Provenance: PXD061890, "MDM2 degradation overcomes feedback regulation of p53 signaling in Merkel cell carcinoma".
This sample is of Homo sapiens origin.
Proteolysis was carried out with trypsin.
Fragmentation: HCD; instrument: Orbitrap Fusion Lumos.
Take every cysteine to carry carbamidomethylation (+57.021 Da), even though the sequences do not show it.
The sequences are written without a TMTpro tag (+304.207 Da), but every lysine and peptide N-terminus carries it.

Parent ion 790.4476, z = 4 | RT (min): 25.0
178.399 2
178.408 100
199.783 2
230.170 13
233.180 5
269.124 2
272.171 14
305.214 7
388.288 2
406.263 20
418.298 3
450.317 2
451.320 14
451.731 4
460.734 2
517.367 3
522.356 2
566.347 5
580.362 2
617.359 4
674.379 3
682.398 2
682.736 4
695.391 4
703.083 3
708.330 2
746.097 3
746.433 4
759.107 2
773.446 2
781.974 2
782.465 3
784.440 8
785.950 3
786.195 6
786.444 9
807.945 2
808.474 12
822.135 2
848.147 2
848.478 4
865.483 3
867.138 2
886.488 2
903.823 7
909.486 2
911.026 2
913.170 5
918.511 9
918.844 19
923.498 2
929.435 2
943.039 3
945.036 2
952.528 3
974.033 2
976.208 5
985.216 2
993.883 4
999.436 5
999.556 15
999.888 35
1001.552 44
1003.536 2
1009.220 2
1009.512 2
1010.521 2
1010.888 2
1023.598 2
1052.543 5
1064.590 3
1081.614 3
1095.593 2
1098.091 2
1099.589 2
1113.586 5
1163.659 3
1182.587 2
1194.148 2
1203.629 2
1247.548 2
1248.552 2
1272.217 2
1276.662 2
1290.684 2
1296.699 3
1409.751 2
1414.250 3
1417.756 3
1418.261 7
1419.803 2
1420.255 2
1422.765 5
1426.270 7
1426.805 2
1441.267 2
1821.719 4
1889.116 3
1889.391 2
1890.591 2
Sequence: TPNGPNIDKKEEDLEDK
Estimated confidence: confident
Formula: C113[13C]28H232N26[15N]8O45; Precursor error: -0.0 ppm; Explained intensity: 29%; Bonds covered: 11 of 16; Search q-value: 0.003; Source protein: Heat shock protein 105 kDa (HSPH1, Q92598); Species: Homo sapiens; Neutral mass: 3157.761 Da; Residues the ladder does not order: P2-N3, P5-D8, K10-E11
Assignments: 269.12 = int(PNG), 305.21 = tag ion, 406.26 = b1+, 451.32 = y1+, 566.35 = y2+, 617.36 = b3+, 674.38 = b4+, 682.74 = y9+++, 695.39 = y3+, 703.08 = b11+++, 746.10 = b12+++, 746.43 = b12+++ M+1, 773.45 = b9++, 784.44 = b13+++, 785.95 = prec-H2O++++, 786.20 = prec-NH3++++, 786.44 = prec-NH3++++ M+1, 808.47 = y4+, 822.14 = b14+++, 848.15 = y14+++, 848.48 = y14+++ M+1, 918.51 = y16+++, 918.84 = y16+++ M+1, 923.50 = y5+, 1023.60 = y9++, 1052.54 = y6+, 1113.59 = b8+